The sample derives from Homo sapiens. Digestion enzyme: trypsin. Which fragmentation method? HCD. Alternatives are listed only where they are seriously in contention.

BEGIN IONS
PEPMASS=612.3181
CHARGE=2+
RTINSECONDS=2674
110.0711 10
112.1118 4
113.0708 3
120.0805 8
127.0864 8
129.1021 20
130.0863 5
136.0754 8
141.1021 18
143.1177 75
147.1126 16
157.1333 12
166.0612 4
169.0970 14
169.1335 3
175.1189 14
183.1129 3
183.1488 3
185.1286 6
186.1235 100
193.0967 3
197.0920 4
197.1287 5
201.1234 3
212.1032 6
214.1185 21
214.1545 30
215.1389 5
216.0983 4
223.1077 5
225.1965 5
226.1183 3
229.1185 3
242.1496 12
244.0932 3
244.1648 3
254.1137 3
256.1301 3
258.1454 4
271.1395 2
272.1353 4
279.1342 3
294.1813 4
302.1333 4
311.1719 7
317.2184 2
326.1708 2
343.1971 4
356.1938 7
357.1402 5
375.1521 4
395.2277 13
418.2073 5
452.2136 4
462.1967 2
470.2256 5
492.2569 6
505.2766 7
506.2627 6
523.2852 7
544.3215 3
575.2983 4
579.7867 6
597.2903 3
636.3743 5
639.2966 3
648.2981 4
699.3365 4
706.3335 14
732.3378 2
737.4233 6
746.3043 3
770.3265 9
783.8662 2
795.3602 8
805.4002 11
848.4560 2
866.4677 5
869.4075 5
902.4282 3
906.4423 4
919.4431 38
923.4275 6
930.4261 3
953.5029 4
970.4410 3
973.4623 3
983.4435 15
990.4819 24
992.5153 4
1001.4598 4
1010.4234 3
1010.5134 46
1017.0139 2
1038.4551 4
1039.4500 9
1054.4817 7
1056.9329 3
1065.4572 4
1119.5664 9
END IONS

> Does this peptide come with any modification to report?
Yes. Modification list: deamidation on Q5.

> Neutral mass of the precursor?
The value is 1222.622 Da, the product of (m/z − 1.00728) and 2.

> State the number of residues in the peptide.
A total of 11 residues.

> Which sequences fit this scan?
{"NVGSQ[Deamidated]TLQTFK": 0.99}

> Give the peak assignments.
147.1126: y1 +K, 294.1813: y2 +F, 395.2277: y3 +T, 523.2852: y4 +Q, 636.3743: y5 +L, 737.4233: y6 +T, 866.4677: y7 +Q[Deamidated], 953.5029: y8 +S, 1010.5134: y9 +G, 214.1185: b2 +NV, 271.1395: b3 +G, 129.1021: y1-H2O, 130.0863: y1-NH3, 505.2766: y4-H2O, 506.2627: y4-NH3, 848.4560: y7-H2O, 992.5153: y9-H2O, 197.0920: b2-NH3, 254.1137: b3-NH3, 186.1235: a2, 343.1971: int TLQ, 375.1521: int GSQ[Deamidated]T, 120.0805: Imm-F

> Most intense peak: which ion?
m/z 186.1235 corresponds to a2, i.e. the first 2 residues (NV), charge 1+, minus CO.

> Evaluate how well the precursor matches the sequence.
theoretical_mz=612.3170; error=+1.9 ppm.

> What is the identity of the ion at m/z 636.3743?
m/z 636.3743 is y5: the last 5 residues (LQTFK), charge 1+.

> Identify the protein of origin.
Integrin alpha-IIb (ITGA2B, P08514), residues 109 to 119.